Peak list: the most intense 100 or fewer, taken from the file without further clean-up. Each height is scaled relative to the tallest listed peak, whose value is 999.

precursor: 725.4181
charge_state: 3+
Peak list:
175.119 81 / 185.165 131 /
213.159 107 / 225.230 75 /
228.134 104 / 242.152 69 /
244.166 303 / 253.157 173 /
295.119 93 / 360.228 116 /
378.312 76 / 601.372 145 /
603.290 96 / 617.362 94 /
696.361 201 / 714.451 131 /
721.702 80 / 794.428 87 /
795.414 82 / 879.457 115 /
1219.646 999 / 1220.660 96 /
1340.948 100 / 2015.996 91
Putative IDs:
1. IVFLAGILQPPFFNPLYPK: high
Modifications: none
Elemental formula: C111H164N22O23
Error: -0.7 ppm
Intensity explained: 58%
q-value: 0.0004
Organism: Nematostella vectensis
Stretches of unproven order: I1-V2, L4-G6, L8-Q9, P10-N14, P15-Y17, P18-K19
Interpreted peaks: [(185.165, "a2"), (213.159, "b2"), (244.166, "y2"), (360.228, "b3"), (601.372, "b6"), (603.290, "int. PPFFN"), (617.362, "y5"), (714.451, "b7"), (1219.646, "y10")]

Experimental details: The analysed material came from Nematostella vectensis. Cleaved with trypsin. The instrument in this experiment was Q Exactive. Peaks come from MaxQuant's processed lists, in which most multiply charged fragments are given as 1+.